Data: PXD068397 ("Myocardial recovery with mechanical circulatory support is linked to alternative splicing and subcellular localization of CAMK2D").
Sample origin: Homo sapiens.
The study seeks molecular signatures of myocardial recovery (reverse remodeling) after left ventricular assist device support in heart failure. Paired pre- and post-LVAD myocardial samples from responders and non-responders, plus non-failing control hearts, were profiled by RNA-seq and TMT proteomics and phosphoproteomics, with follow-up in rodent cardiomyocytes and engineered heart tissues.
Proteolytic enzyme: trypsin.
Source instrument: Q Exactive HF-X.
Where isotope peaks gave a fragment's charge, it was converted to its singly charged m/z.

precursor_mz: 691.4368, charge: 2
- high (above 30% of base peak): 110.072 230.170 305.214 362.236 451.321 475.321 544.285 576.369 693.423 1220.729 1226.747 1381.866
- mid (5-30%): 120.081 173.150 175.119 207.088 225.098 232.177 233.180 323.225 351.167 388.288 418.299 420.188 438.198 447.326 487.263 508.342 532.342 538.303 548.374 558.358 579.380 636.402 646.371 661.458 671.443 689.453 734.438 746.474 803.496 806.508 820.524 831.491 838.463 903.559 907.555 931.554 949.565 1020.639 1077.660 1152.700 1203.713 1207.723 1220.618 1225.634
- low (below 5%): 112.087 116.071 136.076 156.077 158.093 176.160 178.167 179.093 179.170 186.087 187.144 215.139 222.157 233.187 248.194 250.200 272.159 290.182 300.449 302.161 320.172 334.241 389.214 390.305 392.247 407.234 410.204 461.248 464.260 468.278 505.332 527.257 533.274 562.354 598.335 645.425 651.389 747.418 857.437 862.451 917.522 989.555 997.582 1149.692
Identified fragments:
  451.32 y_1 +K(tmtpro)
  579.38 y_2 +Q
  636.40 y_3 +G
  693.42 y_4 +G
  806.51 y_5 +L
  907.56 y_6 +T
  1020.64 y_7 +L
  362.24 b_1 +(tmtpro)-G
  475.32 b_2 +L
  576.37 b_3 +T
  689.45 b_4 +L
  746.47 b_5 +G
  803.50 b_6 +G
  931.55 b_7 +Q
  562.35 y_2-NH3
  558.36 b_3-H2O
  671.44 b_4-H2O
  334.24 a_1
  447.33 a_2
  548.37 a_3
  661.46 a_4
  903.56 a_7
  1381.87 precursor
  272.16 int. TLG
  305.21 tag ion
Assignment: (tmtpro)-GLTLGGQK(tmtpro)
ID confidence: 99%
Competing matches: -
Modifications: a TMTpro tag on the N-terminus and a TMTpro tag on K8
Monoisotopic mass: 1380.8586 Da
Explained intensity: 43%
Bond coverage: 7 of 7
Peptide ends: one end was not made by the enzyme